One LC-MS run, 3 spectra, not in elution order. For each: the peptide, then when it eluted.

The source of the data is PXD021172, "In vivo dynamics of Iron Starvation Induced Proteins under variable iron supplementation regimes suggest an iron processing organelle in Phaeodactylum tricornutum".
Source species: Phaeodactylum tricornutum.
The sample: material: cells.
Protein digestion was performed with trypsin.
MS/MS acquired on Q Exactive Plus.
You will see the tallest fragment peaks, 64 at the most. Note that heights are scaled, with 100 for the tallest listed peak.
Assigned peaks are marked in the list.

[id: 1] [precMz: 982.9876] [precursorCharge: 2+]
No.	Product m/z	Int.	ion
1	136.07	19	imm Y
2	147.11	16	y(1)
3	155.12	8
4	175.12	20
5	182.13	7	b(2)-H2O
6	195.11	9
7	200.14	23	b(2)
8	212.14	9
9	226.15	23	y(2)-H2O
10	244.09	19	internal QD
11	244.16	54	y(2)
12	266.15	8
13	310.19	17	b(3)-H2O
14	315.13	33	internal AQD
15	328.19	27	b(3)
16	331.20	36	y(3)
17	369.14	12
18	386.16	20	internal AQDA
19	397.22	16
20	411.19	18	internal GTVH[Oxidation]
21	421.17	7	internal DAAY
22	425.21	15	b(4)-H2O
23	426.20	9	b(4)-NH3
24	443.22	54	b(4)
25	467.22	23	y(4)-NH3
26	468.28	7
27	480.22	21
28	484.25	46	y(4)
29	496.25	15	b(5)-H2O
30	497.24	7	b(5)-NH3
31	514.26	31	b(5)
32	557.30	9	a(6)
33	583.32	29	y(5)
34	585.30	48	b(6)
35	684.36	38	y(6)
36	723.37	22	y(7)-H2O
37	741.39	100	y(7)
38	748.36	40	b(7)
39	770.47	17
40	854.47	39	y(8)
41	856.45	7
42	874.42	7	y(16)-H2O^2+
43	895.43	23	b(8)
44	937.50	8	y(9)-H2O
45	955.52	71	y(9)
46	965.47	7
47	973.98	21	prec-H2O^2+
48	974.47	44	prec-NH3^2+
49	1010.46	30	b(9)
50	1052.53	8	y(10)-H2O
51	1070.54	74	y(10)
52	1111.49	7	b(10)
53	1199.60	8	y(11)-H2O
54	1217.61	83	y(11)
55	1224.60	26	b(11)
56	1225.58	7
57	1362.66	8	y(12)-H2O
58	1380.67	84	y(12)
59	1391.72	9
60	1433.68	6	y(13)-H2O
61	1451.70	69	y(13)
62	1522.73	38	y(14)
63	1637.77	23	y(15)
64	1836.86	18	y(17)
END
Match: KAQDAAYFDTLGTVH[Oxidation]SPK [fairly confident, 90%]
Elution time: 41.3 minutes

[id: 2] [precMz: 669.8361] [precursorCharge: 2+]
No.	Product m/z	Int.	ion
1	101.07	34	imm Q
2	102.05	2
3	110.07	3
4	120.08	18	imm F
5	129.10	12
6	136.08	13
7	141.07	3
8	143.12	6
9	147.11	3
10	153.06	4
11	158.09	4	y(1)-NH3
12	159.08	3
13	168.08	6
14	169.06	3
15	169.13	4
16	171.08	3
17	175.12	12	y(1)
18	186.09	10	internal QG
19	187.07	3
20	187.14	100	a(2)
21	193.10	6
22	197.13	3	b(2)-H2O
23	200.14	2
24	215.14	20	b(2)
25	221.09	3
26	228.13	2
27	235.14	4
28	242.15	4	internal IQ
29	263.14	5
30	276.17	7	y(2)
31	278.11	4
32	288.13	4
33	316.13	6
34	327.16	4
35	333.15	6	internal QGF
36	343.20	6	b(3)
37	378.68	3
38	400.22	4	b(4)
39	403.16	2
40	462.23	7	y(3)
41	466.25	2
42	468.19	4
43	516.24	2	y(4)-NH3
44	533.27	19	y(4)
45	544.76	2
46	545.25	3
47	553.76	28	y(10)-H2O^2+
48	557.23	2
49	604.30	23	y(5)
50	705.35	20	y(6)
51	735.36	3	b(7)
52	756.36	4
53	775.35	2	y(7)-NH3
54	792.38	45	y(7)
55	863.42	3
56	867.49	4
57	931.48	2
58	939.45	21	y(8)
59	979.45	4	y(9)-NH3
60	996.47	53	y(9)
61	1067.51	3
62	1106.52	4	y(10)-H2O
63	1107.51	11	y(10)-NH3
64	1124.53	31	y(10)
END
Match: TIQGFSTAAE[Carbamidomethyl]TR [fairly confident, 90%]
Elution time: 29.4 minutes

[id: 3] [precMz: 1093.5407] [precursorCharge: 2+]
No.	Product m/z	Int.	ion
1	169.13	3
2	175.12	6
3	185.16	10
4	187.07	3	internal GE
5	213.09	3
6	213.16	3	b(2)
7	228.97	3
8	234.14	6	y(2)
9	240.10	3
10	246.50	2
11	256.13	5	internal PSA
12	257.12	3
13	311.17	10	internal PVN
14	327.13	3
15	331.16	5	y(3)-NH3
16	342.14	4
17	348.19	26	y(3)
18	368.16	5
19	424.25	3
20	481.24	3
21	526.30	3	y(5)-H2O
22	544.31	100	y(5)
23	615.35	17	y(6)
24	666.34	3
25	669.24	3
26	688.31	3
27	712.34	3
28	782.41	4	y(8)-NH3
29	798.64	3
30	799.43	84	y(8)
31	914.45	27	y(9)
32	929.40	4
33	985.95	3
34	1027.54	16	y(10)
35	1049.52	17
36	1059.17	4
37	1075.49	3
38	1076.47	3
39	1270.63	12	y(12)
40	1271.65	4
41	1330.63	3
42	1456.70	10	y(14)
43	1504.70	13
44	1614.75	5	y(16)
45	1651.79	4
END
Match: LVSGSQGTGEGWIDPSAPVNSK [confident, 99%]
Elution time: 46.4 minutes